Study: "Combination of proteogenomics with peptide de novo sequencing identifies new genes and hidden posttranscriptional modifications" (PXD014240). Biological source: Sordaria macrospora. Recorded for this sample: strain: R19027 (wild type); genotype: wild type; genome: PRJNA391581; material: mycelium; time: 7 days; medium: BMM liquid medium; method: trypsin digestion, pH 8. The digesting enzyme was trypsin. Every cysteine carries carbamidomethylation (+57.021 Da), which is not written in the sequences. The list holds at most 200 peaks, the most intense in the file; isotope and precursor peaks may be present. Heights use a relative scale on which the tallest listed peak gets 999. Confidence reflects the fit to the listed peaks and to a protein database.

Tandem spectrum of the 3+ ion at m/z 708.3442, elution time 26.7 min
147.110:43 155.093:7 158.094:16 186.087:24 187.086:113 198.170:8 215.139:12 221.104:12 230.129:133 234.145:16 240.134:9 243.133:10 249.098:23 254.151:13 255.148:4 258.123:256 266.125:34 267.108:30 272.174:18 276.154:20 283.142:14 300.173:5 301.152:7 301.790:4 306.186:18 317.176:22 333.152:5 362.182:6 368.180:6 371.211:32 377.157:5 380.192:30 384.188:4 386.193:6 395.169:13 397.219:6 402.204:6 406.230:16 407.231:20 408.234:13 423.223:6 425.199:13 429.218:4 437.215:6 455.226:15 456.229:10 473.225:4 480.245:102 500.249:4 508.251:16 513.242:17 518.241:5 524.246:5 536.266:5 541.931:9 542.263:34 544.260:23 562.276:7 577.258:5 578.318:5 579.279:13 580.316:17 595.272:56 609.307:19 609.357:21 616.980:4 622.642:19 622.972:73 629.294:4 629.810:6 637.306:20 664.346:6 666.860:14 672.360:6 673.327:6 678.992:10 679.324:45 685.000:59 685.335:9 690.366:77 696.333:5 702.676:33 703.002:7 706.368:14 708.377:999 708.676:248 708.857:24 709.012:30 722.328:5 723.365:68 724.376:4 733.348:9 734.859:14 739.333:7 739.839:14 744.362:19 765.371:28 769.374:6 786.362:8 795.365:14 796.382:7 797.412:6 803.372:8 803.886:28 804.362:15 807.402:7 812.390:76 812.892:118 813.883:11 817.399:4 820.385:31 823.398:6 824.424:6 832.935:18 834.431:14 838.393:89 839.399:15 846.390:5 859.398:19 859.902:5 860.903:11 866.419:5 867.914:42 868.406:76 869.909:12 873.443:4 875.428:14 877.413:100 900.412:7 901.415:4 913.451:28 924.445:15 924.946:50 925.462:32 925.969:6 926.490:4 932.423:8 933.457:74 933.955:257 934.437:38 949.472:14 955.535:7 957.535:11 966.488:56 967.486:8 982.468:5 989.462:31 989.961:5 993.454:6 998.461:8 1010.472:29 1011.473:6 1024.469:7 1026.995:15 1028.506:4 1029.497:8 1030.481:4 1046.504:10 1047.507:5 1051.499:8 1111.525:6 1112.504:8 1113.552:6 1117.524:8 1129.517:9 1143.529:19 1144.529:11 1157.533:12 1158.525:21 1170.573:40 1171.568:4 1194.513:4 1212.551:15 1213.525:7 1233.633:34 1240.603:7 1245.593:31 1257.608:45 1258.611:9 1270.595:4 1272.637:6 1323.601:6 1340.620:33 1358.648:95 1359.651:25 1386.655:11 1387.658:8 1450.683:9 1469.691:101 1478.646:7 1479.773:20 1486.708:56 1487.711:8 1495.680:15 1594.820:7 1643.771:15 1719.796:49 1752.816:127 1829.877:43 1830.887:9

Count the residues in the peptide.
18 residues.

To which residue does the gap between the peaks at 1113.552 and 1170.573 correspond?
Gap 57.021: glycine (G), residue mass 57.021.

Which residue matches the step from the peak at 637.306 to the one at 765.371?
The step is 128.065; glutamine (Q) has residue mass 128.059 and matches it.

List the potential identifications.
AWLEHQTSGFKDKDGFEK
Conf.: 0.99

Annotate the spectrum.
[(215.139, "int. LE-CO"), (230.129, "a2"), (243.133, "int. LE"), (249.098, "int. EH-H2O"), (258.123, "b2"), (266.125, "int. HQ"), (267.108, "int. EH"), (276.154, "y2"), (301.152, "int. KDG"), (362.182, "y6++"), (371.211, "b3"), (377.157, "int. EHQ-H2O"), (380.192, "int. LEH"), (395.169, "int. EHQ"), (423.223, "y3"), (425.199, "b7-NH3++"), (480.245, "y4"), (500.249, "b4"), (508.251, "int. LEHQ"), (577.258, "y5-H2O"), (579.279, "b10++"), (595.272, "y5"), (622.642, "y16+++"), (637.306, "b5"), (702.676, "precursor-NH3+++"), (723.365, "y6"), (734.859, "y13-H2O++"), (765.371, "b6"), (803.372, "y14-H2O++"), (803.886, "y14-NH3++"), (812.390, "y14++"), (812.892, "y14++ 13C"), (813.883, "b14-NH3++"), (820.385, "y7-H2O"), (838.393, "y7"), (839.399, "y7 13C"), (866.419, "b7"), (867.914, "y15-H2O++"), (868.406, "y15-NH3++"), (924.445, "b16++"), (924.946, "y16-NH3++"), (933.457, "y16++"), (949.472, "y8-NH3"), (966.488, "y8"), (967.486, "y8 13C"), (982.468, "a9"), (993.454, "b9-NH3"), (1010.472, "b9"), (1011.473, "b9 13C"), (1113.552, "y9"), (1157.533, "b10"), (1170.573, "y10"), (1171.568, "y10 13C"), (1257.608, "y11"), (1258.611, "y11 13C"), (1358.648, "y12"), (1359.651, "y12 13C"), (1469.691, "y13-NH3"), (1486.708, "y13"), (1487.711, "y13 13C"), (1643.771, "b14"), (1752.816, "y15"), (1829.877, "b16-H2O"), (1830.887, "b16-H2O 13C")]